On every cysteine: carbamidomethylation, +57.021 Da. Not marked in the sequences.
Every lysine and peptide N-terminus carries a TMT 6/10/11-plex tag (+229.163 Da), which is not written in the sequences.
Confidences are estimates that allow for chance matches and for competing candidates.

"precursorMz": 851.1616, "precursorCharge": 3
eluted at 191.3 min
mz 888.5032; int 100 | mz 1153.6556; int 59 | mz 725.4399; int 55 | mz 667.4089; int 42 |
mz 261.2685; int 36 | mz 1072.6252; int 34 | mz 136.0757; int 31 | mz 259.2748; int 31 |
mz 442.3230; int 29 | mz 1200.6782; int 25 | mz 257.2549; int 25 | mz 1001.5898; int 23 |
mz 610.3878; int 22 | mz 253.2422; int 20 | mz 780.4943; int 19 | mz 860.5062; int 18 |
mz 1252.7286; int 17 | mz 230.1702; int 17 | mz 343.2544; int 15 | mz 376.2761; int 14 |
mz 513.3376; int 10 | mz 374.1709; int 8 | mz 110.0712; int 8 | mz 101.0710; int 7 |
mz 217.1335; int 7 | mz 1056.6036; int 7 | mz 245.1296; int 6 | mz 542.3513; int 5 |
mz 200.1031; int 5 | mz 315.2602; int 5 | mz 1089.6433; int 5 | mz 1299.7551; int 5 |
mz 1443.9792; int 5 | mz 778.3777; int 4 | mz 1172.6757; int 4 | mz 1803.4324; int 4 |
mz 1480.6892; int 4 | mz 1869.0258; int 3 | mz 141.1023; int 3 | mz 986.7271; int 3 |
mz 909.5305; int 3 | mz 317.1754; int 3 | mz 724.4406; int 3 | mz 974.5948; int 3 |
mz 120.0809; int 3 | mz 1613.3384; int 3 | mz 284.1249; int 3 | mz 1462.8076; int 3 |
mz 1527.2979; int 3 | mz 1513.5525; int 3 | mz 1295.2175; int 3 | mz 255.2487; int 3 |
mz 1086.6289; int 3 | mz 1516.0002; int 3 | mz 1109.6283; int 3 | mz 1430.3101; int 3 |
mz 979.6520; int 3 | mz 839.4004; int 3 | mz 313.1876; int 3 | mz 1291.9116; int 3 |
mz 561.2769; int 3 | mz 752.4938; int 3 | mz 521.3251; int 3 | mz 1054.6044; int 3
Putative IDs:
1. LVPEGYIAQVVPFELGPHK (0.99)
Calculated mass: 2550.4616 Da; Explained intensity: 74%; Source protein: Calponin-homology (CH) domain-containing protein (MGAL_10B092334B, A0A8B6CEG0); Residues: 1247-1265; Species: Mytilus galloprovincialis; Neutral mass: 2550.463 Da; Residues whose order the peaks leave open: P3-G5
Ion assignments: 101.0710 [Q immonium], 110.0712 [H immonium], 120.0809 [F immonium], 136.0757 [Y immonium], 200.1031 [int. AQ], 217.1335 [int. PF-CO], 230.1702 [intact tag], 245.1296 [int. PF], 284.1249 [int. PEG], 313.1876 [int. IAQ], 315.2602 [a1], 343.2544 [b1], 374.1709 [int. PFE], 376.2761 [y1], 442.3230 [b2], 513.3376 [y2], 610.3878 [y3], 667.4089 [y4], 725.4399 [b5], 780.4943 [y5], 860.5062 [a6], 888.5032 [b6], 909.5305 [y6], 1001.5898 [b7], 1054.6044 [b8-H2O], 1056.6036 [y7], 1072.6252 [b8], 1153.6556 [y8], 1200.6782 [b9], 1252.7286 [y9], 1299.7551 [b10]

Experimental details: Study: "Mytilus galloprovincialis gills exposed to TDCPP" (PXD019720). The origin of the sample is Mytilus galloprovincialis. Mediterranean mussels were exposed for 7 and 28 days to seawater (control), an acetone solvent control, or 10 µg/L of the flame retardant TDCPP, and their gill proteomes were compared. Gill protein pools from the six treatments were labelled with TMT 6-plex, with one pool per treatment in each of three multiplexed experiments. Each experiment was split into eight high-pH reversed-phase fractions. Experimental condition: run type: fraction series; material: gills; mixed conditions: control, solvent control (acetone) and TDCPP 10 µg/L at 7 and 28 days; extract: high pH reversed-phase peptide fraction; fraction: fraction 7. The sample was digested using trypsin. Data acquired on LTQ Orbitrap Elite.